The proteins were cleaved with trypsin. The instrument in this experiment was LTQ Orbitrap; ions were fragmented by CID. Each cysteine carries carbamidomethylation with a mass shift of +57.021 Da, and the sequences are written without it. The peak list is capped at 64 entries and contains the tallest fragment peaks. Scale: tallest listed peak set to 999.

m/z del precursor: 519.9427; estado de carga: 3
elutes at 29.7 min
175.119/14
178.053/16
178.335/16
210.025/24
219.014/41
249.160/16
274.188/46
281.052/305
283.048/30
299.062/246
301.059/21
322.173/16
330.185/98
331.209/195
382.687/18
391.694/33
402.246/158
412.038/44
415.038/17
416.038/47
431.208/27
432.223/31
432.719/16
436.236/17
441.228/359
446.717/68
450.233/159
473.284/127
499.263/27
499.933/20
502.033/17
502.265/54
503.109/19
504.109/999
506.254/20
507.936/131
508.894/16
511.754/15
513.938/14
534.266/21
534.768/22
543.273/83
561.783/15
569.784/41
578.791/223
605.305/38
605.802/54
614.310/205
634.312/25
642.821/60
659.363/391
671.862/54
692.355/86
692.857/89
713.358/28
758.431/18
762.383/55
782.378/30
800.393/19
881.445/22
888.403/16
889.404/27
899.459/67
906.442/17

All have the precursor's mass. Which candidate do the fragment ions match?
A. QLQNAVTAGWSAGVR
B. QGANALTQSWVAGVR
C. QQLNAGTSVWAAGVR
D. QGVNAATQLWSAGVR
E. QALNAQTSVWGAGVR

Answer: C
The matched b and y ions number 5 for A, 5 for B, 11 for C, 4 for D and 4 for E.

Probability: 0.99
Fragment matches: 175.12 [y1 +R], 274.19 [y2 +V], 331.21 [y3 +G], 402.25 [y4 +A], 473.28 [y5 +A], 659.36 [y6 +W], 330.19 [y6^2], 758.43 [y7 +V], 713.36 [b7], 800.39 [b8 +S], 899.46 [b9 +V], 782.38 [b8-H2O], 881.45 [b9-H2O], 513.94 [p-H2O^3]